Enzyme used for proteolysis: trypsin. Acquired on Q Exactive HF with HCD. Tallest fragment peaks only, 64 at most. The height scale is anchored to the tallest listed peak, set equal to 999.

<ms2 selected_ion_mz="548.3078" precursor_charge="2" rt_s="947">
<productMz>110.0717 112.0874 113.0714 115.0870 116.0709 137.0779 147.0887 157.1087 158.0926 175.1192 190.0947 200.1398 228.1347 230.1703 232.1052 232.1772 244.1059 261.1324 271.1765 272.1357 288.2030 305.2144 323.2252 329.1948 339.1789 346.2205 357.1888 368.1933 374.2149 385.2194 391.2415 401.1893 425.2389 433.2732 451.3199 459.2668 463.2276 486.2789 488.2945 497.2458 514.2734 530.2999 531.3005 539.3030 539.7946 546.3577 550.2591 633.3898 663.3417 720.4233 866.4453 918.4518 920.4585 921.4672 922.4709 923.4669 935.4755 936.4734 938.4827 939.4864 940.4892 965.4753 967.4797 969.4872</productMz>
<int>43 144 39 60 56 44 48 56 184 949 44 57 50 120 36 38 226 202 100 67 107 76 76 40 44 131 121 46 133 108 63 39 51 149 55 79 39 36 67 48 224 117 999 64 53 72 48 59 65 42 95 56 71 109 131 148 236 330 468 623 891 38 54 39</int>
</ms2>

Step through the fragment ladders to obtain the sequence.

The precursor at m/z 548.3078, charge 2+, has a neutral mass of 1094.601 Da.

From a start of water plus a proton (19.018), the y ions read from the C-terminal end:
y1 175.1192: +156.1014 = R
y(n) 463.2276: +288.1084 = a gap that fits C(+57.02) + Q (order open)
y(n) 550.2591: +87.0315 = S
y(n) 663.3417: +113.0826 = L/I
MH+ exceeds the last y ion by 432.27, corresponding to Q with the terminal +304.21

b series read N-terminus first; origin at a proton (1.007):
b1 433.2732: +432.2659 = Q with the terminal +304.21
b2 546.3577: +113.0845 = L/I
b3 633.3898: +87.0321 = S
b4 720.4233: +87.0335 = S
Interval from the last b ion to the full peptide (MH+ less H2O): 357.17 = an unresolved gap

Between the cleavages of b 720.4233 and y 175.1192, by the precursor mass: 201.07 = a gap that fits N + S (order open)

Reading, N- to C-terminus: (+304.21)-QLSS[201.07 Da]R (unresolved stretches are given as masses). L = Leu or Ile.

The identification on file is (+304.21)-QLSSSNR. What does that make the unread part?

The gap of 201.07 is SN, calculated 201.075.
The peptide's calculated mass is 1094.600 Da.

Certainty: 0.99
Fragment ions: 175.12 is y1+ +R; 463.23 is y4+ +SSN; 550.26 is y5+ +S; 663.34 is y6+ +L; 433.27 is b1+ +(+304.21)-Q; 546.36 is b2+ +L; 633.39 is b3+ +S; 720.42 is b4+ +S; 157.11 is y1-H2O+; 158.09 is y1-NH3+; 272.14 is y2-NH3+; 539.30 is precursor-H2O++; 539.79 is precursor-NH3++; 112.09 is imm. R-NH3; 305.21 is cleaved tag